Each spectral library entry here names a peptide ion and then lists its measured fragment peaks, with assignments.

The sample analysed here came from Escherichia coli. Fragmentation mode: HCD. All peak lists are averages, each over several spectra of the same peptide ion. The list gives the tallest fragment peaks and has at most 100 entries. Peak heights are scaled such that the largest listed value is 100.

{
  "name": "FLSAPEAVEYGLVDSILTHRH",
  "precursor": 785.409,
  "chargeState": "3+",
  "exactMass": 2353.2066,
  "mzs": [175.120, 183.114, 183.150, 185.166, 199.109, 199.182, 200.141, 213.161, 215.141, 217.136, 226.120, 227.104, 227.177, 229.157, 233.167, 243.081, 244.131, 246.183, 254.151, 260.108, 261.161, 299.144, 312.180, 326.247, 330.184, 332.197, 343.201, 348.195, 359.177, 360.228, 369.219, 373.230, 397.211, 401.222, 438.202, 449.241, 456.212, 459.296, 472.262, 526.251, 537.268, 550.288, 569.369, 585.350, 587.356, 620.799, 624.346, 641.365, 646.006, 663.372, 682.458, 689.315, 702.383, 705.883, 746.339, 754.455, 759.405, 761.403, 770.404, 776.459, 819.940, 828.956, 841.452, 855.458, 859.425, 863.491, 872.489, 885.496, 890.972, 899.977, 919.980, 942.039, 942.540, 958.493, 959.513, 959.999, 968.507, 978.518, 999.082, 999.557, 1004.024, 1016.543, 1047.542, 1049.092, 1073.524, 1077.589, 1110.634, 1111.650, 1129.627, 1190.673, 1226.687, 1243.673, 1247.694, 1273.692, 1314.710, 1410.760, 1413.775, 1539.804, 1638.873, 1709.909],
  "intensities": [4, 4, 4, 5, 10, 7, 5, 6, 8, 4, 4, 23, 6, 4, 100, 11, 8, 5, 4, 68, 50, 4, 10, 6, 38, 7, 5, 21, 36, 13, 10, 6, 17, 12, 7, 12, 5, 6, 11, 14, 5, 20, 5, 6, 11, 4, 7, 4, 13, 19, 6, 7, 7, 7, 4, 6, 34, 5, 10, 5, 10, 5, 4, 19, 7, 28, 11, 7, 6, 7, 8, 8, 11, 4, 18, 6, 72, 28, 8, 7, 8, 37, 29, 7, 6, 23, 4, 7, 9, 9, 4, 10, 37, 4, 15, 28, 8, 25, 8, 4],
  "ann": ["", "", "", "internal LV-CO", "internal PE-CO", "internal IL-CO", "", "internal LV", "internal LT", "", "", "internal PE", "internal IL", "", "a2", "", "", "", "", "", "b2", "", "y2", "", "b3-H2O", "", "", "b3", "", "", "internal LSAP", "", "internal PEAV", "b4-H2O", "", "y3", "", "", "", "internal PEAVE", "", "y4", "", "", "", "", "y11^2+", "", "", "y5", "", "internal PEAVEY", "", "y12^2+", "", "", "", "y13-H2O^2+", "y13^2+", "y6", "y14^2+", "", "", "y15^2+", "", "y7", "", "", "", "", "y16^2+", "", "", "", "", "y17-NH3^2+", "y17^2+", "y8", "", "", "y18^2+", "", "y19^2+", "", "", "y9", "", "", "", "y10", "", "", "y11", "", "", "y12", "", "y13", "y14", "y15"]
}
Assignment confidence: 99%

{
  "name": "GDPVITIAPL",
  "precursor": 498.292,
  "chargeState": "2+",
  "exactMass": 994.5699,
  "mzs": [70.063, 70.066, 72.081, 79.709, 79.714, 79.718, 79.723, 84.045, 84.081, 86.097, 87.056, 89.071, 101.071, 102.055, 110.072, 115.087, 120.081, 124.475, 124.482, 124.489, 124.494, 124.502, 124.509, 124.514, 124.522, 124.529, 124.535, 124.539, 124.544, 124.548, 124.553, 124.560, 124.569, 124.578, 124.585, 124.604, 124.609, 127.050, 129.102, 130.086, 136.076, 141.102, 145.061, 147.113, 157.133, 166.050, 169.097, 169.133, 173.056, 175.119, 183.076, 183.112, 183.149, 185.128, 186.124, 187.144, 197.128, 199.180, 200.103, 201.123, 211.144, 214.118, 214.155, 227.175, 229.118, 229.154, 262.139, 268.165, 270.108, 282.217, 286.176, 300.191, 301.776, 301.795, 310.212, 313.187, 328.222, 341.181, 369.176, 381.249, 385.135, 393.249, 399.199, 399.259, 411.259, 464.287, 482.260, 482.297, 500.245, 506.333, 524.344, 565.298, 571.281, 577.370, 583.307, 591.350, 684.367, 797.452],
  "intensities": [1, 63, 13, 3, 2, 2, 1, 4, 3, 35, 2, 10, 4, 2, 5, 3, 14, 2, 4, 4, 3, 5, 5, 4, 4, 8, 3, 8, 4, 9, 3, 9, 10, 7, 4, 2, 3, 6, 7, 2, 6, 3, 2, 4, 1, 2, 6, 15, 3, 2, 9, 5, 2, 2, 2, 3, 21, 2, 18, 4, 1, 1, 2, 1, 2, 100, 2, 2, 7, 1, 2, 10, 12, 5, 12, 2, 1, 4, 5, 1, 1, 7, 4, 2, 5, 3, 3, 2, 4, 3, 2, 2, 6, 2, 2, 1, 7, 5],
  "ann": ["", "immonium P", "immonium V", "", "", "", "", "", "", "immonium L/I", "", "", "", "", "", "", "", "", "", "", "", "", "", "", "", "", "", "", "", "", "", "", "", "", "", "", "", "", "", "", "", "", "a2", "", "", "", "", "", "b2", "", "", "", "", "", "", "", "", "", "", "", "y2-H2O", "", "", "", "", "y2", "", "internal TIA-H2O", "b3", "", "internal TIA", "y3", "", "", "internal PVI", "", "internal ITI", "a4", "b4", "", "", "", "", "internal ITIA", "internal PVIT", "", "b5", "", "", "", "internal PVITI", "b6-H2O", "", "", "b6", "", "", ""]
}
Assignment confidence: 99%